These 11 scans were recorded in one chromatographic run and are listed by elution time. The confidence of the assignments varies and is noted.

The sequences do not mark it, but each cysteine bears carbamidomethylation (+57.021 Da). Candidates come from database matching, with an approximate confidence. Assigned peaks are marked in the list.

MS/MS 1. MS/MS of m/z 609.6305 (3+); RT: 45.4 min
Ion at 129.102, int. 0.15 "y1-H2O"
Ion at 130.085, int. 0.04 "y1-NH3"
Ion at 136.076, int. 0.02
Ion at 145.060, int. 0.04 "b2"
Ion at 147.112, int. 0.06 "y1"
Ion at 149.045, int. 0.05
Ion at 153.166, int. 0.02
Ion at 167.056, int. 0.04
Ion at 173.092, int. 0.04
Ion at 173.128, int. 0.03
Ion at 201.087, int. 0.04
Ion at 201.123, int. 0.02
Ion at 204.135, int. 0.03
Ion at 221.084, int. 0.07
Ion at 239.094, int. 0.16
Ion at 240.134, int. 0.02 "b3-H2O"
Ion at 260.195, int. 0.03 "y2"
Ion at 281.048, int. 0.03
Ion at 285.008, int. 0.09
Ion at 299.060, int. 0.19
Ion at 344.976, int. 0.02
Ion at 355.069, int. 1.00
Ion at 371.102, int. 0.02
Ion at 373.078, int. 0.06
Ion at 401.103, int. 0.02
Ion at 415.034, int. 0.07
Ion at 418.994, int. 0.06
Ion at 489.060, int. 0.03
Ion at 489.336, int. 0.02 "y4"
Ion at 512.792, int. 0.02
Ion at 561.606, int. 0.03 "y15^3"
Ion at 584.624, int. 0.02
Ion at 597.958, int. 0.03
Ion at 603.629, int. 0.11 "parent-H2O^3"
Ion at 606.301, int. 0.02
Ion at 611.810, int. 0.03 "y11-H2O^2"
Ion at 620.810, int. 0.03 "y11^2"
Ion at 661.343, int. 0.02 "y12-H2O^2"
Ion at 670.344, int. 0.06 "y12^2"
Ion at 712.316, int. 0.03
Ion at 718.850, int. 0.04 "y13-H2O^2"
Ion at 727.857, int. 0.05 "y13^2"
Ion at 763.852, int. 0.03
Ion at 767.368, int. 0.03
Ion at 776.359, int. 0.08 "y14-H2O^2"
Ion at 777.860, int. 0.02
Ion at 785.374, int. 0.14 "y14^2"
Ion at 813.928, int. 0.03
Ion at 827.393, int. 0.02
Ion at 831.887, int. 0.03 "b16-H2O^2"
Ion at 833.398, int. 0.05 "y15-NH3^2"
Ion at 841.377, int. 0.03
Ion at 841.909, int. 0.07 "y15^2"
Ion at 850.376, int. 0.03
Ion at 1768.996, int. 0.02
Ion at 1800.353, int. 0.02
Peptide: GSLDDVGVKAENDKTLK + a calcium ion in place of two protons (+37.947 Da) (site open), very likely
Source protein: Oligopeptide ABC transporter (Binding lipoprotein) (BATR1942_03350, A0ABM5LUU7)
Measured neutral mass: 1825.870 Da

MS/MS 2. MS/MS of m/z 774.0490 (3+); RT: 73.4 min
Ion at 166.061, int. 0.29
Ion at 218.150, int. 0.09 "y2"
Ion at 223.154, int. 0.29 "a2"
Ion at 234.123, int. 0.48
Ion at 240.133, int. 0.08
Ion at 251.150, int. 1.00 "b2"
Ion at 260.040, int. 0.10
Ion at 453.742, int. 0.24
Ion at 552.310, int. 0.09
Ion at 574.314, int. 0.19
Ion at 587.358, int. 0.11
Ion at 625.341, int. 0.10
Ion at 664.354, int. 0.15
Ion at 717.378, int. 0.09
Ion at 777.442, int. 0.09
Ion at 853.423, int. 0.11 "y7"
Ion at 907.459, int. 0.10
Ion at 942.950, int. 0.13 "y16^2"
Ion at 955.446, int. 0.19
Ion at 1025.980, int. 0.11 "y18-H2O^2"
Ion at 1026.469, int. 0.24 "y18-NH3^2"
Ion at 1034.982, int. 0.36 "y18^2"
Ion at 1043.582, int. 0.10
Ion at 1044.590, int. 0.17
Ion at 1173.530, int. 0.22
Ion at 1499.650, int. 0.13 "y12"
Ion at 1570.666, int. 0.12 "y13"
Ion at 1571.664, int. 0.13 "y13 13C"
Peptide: LHPSSVKADETDWETEYLAK with an M+1 precursor, very likely
Modified residues: none
Molecular formula: C103H155N25O36
Source protein: Gamma-glutamyl phosphate reductase (proA, A0ABM5LVA7)
Measured neutral mass: 2319.125 Da (M+1 peak)

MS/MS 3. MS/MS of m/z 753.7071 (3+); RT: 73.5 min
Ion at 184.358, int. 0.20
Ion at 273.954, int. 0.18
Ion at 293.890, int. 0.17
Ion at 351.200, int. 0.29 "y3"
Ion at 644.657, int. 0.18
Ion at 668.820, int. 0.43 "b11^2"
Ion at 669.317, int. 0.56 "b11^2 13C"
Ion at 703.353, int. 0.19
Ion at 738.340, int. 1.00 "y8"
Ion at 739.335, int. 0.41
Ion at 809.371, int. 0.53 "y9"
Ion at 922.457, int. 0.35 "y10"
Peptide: LEEKHEQLEAEIAGAGSDFGK with an M+1 precursor, toss-up
Measured neutral mass: 2258.099 Da (M+1 peak)

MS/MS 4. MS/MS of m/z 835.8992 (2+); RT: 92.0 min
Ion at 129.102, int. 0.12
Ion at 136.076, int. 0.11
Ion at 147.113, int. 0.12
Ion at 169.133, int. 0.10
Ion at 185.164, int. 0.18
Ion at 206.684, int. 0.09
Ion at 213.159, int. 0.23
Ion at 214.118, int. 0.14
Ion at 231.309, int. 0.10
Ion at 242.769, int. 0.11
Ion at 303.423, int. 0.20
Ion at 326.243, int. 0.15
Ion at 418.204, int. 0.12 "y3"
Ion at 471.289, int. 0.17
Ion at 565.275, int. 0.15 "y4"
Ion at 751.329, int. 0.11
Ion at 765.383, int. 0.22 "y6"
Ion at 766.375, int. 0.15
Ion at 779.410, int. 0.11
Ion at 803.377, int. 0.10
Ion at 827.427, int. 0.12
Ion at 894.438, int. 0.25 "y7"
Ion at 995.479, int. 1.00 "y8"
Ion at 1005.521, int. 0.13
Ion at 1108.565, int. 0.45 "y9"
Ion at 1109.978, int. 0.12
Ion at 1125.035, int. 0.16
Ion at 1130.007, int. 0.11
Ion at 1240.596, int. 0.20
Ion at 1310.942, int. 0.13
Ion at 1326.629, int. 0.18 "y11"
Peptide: ANGTSMITETVFENR with an M+1 precursor, near certain
Modified residues: none
Molecular formula: C69H112N20O26S
Source protein: UDP-N-acetylglucosamine 1-carboxyvinyltransferase (murA, A0ABM5M235)
Measured neutral mass: 1669.784 Da (M+1 peak)

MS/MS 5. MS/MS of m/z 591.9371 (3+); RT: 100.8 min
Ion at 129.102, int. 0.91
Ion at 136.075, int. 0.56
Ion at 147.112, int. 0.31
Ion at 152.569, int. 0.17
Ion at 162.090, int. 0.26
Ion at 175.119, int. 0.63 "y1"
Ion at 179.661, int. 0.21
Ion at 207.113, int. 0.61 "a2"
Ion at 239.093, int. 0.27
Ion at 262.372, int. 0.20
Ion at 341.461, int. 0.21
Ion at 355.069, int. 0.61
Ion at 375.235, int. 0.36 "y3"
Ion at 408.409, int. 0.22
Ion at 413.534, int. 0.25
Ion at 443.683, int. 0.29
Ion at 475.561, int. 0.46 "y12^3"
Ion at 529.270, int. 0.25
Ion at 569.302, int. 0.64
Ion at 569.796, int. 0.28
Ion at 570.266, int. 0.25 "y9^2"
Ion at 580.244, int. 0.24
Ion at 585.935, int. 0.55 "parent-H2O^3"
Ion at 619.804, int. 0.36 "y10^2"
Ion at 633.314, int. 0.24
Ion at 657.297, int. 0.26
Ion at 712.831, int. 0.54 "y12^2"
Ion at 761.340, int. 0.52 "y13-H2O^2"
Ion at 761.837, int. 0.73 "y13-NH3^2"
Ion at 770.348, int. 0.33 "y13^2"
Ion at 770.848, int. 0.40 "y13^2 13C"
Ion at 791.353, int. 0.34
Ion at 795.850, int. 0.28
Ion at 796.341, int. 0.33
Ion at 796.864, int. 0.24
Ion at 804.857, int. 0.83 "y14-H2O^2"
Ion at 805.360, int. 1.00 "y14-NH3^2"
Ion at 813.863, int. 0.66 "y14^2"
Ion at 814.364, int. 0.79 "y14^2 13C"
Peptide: FSDGEVQINIEESIR and a calcium ion in place of two protons (+37.947 Da), position not fixed by the fragments, very likely
Source protein: Ribose-phosphate pyrophosphokinase (prs, A0ABM5M3B0)
Measured neutral mass: 1772.789 Da

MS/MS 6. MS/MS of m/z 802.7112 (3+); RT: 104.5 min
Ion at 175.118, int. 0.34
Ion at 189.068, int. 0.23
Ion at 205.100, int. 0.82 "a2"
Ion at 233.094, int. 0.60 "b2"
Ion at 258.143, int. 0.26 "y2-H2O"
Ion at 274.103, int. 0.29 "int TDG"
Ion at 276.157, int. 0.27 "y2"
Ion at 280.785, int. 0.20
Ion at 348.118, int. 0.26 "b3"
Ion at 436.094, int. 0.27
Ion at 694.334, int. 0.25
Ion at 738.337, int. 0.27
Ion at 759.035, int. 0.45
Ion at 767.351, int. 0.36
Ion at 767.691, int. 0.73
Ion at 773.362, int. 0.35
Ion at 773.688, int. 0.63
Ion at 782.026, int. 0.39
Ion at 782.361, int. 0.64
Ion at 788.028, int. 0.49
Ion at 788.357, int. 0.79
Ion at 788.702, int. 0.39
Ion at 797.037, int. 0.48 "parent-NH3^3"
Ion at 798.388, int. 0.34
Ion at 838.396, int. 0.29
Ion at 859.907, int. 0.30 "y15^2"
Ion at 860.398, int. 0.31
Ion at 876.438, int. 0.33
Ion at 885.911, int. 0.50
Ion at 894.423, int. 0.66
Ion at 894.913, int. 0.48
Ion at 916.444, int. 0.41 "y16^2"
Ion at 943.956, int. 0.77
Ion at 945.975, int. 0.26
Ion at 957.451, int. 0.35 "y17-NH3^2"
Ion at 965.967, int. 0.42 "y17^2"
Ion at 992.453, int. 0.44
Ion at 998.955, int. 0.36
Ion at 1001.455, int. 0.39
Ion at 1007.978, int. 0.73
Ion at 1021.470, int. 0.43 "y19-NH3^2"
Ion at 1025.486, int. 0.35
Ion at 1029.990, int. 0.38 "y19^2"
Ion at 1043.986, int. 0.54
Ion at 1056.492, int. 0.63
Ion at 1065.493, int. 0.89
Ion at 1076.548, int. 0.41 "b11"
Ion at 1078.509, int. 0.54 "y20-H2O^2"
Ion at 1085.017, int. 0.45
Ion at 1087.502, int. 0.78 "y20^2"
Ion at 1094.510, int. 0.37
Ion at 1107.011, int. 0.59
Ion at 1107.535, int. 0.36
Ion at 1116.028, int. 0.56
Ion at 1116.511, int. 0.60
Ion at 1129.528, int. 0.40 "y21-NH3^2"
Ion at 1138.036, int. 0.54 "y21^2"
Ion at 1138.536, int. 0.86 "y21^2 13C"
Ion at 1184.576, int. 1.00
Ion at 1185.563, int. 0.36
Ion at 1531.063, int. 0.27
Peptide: MTDGAVLVTTSTDRDMITALEK, carrying a calcium ion in place of two protons (+37.947 Da) at an undetermined site, toss-up
Measured neutral mass: 2405.112 Da

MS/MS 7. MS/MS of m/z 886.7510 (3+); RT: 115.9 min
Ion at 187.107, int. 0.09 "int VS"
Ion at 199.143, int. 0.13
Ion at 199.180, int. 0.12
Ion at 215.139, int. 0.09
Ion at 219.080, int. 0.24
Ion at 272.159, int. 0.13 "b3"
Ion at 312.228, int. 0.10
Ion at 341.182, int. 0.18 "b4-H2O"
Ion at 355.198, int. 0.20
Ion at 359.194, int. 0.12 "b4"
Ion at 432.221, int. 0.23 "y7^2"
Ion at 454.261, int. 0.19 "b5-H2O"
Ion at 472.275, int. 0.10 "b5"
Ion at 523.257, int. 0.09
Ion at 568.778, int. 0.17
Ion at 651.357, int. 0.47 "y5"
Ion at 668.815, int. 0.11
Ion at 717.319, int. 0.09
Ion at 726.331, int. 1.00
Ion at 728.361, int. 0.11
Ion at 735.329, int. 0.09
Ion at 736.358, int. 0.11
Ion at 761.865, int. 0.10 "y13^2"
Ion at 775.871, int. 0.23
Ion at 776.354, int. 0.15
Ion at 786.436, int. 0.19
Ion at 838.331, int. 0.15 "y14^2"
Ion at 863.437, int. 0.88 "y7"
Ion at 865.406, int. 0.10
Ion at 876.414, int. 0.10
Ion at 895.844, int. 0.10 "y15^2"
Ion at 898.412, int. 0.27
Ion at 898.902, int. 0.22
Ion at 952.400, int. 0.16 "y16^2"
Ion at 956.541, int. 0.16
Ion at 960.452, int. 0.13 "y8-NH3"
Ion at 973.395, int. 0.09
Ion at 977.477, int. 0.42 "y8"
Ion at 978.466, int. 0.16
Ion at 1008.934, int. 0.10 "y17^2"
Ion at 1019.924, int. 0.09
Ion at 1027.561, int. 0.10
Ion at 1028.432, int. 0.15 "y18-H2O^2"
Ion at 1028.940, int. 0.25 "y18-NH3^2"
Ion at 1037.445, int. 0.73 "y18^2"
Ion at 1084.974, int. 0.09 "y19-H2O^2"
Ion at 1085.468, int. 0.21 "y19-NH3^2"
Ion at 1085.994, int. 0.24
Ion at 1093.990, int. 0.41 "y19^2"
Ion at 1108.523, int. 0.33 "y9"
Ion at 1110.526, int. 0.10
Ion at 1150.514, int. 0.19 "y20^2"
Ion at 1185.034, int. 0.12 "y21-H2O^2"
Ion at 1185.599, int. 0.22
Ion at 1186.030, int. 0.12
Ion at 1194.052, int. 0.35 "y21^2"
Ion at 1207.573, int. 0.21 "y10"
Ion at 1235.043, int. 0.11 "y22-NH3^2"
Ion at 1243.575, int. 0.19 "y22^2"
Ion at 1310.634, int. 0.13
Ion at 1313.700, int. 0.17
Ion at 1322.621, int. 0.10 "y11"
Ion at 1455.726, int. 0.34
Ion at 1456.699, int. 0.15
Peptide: TAVSLLGLLDDEADVMNPDANYRK with a calcium ion in place of two protons (+37.947 Da); the site is not settled, very likely
Source protein: Citrate synthase (BATR1942_12355, A0ABM5LZZ4)
Measured neutral mass: 2657.231 Da

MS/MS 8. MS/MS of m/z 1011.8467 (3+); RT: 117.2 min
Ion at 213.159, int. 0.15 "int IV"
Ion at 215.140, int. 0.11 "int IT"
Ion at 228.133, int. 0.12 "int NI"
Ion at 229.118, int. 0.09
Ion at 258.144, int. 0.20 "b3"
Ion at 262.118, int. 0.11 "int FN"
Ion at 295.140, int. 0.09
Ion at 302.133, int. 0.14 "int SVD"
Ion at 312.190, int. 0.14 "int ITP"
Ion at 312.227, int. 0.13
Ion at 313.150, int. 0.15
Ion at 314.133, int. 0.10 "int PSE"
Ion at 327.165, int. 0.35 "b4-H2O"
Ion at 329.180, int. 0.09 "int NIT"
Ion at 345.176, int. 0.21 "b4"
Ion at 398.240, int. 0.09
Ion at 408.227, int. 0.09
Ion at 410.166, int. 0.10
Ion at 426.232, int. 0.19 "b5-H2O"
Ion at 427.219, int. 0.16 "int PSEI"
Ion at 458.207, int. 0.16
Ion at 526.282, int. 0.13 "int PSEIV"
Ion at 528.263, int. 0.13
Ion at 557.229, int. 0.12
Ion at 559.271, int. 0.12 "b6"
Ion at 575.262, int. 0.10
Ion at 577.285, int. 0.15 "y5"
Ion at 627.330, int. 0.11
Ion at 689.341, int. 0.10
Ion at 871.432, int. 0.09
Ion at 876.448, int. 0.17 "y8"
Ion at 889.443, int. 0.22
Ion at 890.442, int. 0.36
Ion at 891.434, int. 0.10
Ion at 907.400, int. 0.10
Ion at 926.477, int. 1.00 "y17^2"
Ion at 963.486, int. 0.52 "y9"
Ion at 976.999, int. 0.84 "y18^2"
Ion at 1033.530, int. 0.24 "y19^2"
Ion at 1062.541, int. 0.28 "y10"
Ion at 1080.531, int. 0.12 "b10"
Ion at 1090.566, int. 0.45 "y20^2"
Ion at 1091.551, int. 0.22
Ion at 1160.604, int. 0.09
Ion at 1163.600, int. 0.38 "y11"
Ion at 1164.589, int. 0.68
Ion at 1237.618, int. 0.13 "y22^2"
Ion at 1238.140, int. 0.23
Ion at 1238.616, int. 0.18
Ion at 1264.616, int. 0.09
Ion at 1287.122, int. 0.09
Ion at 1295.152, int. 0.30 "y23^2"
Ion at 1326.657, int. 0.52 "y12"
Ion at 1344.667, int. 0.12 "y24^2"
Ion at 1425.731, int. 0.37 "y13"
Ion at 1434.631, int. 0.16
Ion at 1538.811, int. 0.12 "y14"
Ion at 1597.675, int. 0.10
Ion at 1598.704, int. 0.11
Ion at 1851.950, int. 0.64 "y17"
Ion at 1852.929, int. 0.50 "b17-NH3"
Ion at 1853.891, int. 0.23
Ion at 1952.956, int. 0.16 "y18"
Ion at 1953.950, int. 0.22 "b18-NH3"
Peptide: SGISVDFFNITPSEIVYTVSGNKTETAR with an M+1 precursor, near certain
Modified residues: none
Molecular formula: C134H210N34O46
Source protein: Aspartokinase (BATR1942_06185, A0ABN3Z9D3)
Measured neutral mass: 3032.518 Da (M+1 peak)

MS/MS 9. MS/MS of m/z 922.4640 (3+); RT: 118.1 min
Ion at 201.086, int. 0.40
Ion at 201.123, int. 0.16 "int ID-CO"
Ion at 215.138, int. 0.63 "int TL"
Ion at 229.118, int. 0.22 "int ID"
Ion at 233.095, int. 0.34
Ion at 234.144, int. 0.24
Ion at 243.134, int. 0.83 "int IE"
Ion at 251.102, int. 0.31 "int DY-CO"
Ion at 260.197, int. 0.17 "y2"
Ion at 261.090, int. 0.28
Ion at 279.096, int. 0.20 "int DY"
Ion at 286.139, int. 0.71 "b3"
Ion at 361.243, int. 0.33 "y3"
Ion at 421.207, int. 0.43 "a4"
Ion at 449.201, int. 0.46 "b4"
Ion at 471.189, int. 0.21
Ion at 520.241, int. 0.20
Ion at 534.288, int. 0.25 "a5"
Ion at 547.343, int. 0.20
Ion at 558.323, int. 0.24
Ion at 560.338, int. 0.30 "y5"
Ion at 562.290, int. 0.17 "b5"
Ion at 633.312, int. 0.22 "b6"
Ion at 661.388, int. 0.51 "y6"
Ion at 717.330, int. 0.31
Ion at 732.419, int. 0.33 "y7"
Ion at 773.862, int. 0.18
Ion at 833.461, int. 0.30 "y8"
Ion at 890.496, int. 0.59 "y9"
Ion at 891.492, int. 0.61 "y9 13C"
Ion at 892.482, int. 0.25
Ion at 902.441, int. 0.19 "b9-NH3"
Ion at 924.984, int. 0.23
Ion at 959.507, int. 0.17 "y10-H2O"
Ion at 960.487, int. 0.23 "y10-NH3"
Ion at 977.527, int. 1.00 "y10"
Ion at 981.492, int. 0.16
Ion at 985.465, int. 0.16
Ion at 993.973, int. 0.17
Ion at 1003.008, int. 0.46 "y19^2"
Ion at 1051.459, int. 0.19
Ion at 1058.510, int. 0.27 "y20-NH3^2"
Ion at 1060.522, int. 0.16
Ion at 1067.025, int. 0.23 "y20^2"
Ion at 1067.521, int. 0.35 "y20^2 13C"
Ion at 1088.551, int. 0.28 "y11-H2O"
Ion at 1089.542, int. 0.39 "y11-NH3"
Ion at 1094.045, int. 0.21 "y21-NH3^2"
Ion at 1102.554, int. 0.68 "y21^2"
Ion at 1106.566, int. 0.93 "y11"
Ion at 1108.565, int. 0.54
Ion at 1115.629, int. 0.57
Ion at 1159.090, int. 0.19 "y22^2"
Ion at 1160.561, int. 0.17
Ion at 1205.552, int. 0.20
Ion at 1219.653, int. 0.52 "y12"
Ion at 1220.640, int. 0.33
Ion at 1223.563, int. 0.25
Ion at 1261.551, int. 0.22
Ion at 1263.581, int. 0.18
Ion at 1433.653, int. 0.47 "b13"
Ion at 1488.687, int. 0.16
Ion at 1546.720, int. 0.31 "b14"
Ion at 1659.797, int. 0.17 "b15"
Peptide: GIDYLAQGTLYTDIIESGTATAQTIK with a sodium ion in place of a proton (+21.982 Da); the site is not settled, very likely
Source protein: GMP synthase [glutamine-hydrolyzing] (guaA, A0ABN3Z535)
Measured neutral mass: 2764.370 Da

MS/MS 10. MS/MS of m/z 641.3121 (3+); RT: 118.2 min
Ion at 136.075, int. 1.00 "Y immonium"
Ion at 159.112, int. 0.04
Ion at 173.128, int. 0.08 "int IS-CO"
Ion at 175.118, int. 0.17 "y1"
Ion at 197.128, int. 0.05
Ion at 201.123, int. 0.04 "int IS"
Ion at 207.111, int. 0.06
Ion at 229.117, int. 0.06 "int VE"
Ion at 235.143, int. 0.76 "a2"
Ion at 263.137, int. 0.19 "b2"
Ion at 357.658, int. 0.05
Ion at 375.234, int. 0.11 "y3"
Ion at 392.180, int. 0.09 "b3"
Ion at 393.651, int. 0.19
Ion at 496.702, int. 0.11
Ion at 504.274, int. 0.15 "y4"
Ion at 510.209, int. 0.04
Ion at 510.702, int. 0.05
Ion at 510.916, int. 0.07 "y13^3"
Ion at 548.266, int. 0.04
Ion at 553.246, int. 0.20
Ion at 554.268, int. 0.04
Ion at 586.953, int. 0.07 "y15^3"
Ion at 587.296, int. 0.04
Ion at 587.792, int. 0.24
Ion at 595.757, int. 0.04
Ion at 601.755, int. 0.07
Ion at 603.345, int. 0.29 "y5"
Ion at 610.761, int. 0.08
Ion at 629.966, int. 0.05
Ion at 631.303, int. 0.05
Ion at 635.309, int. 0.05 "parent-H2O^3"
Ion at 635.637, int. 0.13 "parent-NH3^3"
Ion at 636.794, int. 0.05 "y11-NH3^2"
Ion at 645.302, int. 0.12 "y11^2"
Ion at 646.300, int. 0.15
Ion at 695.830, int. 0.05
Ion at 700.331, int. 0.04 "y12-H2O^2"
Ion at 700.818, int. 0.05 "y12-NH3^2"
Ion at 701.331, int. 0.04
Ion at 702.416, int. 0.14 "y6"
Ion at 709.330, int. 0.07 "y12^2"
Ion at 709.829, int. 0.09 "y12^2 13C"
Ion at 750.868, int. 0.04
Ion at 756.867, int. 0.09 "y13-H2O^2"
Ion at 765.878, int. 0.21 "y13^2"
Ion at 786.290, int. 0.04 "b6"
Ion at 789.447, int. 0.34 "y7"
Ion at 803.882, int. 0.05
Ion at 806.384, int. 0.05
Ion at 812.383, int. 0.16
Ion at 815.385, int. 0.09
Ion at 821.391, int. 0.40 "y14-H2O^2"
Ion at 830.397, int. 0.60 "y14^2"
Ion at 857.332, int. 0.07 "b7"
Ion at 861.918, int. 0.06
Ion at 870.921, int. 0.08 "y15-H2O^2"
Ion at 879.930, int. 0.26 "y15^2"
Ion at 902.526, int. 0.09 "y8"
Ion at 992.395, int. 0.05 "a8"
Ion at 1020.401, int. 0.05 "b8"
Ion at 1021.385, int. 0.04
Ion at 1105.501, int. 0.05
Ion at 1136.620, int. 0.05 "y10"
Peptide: YVELQDAYISVVESLR + a calcium ion in place of two protons (+37.947 Da) (site open), very likely
Source protein: CTP synthase (pyrG, A0ABN3ZDM4)
Measured neutral mass: 1920.914 Da

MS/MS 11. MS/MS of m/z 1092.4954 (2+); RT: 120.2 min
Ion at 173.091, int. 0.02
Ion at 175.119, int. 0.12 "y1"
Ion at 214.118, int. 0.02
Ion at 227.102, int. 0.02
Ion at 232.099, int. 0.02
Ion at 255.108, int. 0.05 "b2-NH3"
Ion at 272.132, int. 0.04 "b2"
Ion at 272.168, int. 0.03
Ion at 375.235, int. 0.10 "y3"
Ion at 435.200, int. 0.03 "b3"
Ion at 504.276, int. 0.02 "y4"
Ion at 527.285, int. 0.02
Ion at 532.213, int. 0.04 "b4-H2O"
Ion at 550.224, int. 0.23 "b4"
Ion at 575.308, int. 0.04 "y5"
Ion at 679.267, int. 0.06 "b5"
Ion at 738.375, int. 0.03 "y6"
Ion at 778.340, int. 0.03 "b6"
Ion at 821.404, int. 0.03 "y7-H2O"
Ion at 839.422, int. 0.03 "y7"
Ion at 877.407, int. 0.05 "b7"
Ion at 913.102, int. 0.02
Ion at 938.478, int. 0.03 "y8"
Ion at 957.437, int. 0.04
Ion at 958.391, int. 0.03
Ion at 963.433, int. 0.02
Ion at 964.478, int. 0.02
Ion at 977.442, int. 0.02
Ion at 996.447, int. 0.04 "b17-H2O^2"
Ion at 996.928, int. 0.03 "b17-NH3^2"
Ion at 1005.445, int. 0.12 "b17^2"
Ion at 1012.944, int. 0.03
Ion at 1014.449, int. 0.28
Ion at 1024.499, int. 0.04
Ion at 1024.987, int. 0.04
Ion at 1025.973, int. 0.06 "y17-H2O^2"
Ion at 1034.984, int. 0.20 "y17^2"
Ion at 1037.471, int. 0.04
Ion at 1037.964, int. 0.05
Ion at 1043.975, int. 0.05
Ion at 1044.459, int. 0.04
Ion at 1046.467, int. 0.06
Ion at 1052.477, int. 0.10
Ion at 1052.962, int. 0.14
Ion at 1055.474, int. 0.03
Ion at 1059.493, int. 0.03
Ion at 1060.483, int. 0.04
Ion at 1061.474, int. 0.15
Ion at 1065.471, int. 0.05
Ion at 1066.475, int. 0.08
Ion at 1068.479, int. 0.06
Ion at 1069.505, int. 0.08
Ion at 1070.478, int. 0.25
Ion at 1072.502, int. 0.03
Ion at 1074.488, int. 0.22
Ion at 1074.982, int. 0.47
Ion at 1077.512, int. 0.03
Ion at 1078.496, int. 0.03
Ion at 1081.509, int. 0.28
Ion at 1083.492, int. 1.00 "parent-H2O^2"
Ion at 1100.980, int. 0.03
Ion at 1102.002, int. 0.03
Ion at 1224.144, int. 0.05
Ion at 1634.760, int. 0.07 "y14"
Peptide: DRYDEVVSEMVTYAESLR and a sodium ion in place of a proton (+21.982 Da), position not fixed by the fragments, very likely
Source protein: Aldehyde dehydrogenase (BATR1942_08325, A0ABM5LXD2)
Measured neutral mass: 2182.976 Da

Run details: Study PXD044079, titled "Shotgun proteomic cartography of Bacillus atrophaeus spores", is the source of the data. Organism of origin: Bacillus atrophaeus ATCC 9372. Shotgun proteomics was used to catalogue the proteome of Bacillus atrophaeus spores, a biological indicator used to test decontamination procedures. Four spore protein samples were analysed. Sample details: strain: ATCC 9372; material: spores; extract: SDS-PAGE single band, trypsin digest. Enzyme used for proteolysis: trypsin. Data were collected on Q Exactive HF.